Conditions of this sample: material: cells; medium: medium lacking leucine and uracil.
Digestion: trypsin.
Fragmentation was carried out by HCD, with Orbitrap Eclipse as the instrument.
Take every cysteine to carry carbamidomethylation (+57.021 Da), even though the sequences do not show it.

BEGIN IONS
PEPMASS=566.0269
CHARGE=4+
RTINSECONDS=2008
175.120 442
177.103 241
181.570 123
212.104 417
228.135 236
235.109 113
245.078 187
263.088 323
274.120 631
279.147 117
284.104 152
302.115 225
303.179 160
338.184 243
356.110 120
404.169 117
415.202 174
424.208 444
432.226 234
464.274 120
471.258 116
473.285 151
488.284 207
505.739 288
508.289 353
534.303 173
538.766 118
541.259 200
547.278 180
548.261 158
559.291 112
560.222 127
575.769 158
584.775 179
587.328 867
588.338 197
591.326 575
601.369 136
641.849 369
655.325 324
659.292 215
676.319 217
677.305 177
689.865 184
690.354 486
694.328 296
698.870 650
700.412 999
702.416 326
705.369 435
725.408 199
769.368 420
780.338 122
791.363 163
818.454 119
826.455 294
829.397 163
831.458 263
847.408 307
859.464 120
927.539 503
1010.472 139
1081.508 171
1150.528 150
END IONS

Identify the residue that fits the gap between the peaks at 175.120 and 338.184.
The step is 163.064; tyrosine (Y) has residue mass 163.063 and matches it.

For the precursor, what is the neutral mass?
Result 2260.078 Da; calc: (m/z − 1.00728) × 4.

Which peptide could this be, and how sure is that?
EHHSSVK[Acetyl]YASPNLNM[Oxidation]K[Acetyl]YR - probable

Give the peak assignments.
591.326 y_4-CH4SO | 424.208 b_7++ | 175.120 y_1 | 705.369 y_5-CH4SO | 769.368 y_5 | 508.289 y_3 | 655.325 y_4 | 847.408 b_7 | 505.739 b_8++ | 338.184 y_2 | 659.292 b_6-H2O | 541.259 b_9++ | 547.278 y_8++ | 584.775 b_10++ | 677.305 b_6 | 415.202 b_7-H2O++ | 1081.508 b_9 | 829.397 b_7-H2O | 575.769 b_10-H2O++ | 1150.528 b_10-H2O | 1010.472 b_8 | 560.222 b_5-H2O | 818.454 y_6-CH4SO | 538.766 y_8-NH3++ | 404.169 b_3

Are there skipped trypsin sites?
Missed cleavages: none.

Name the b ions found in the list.
b3, b6, b7, b8, b9 and b10.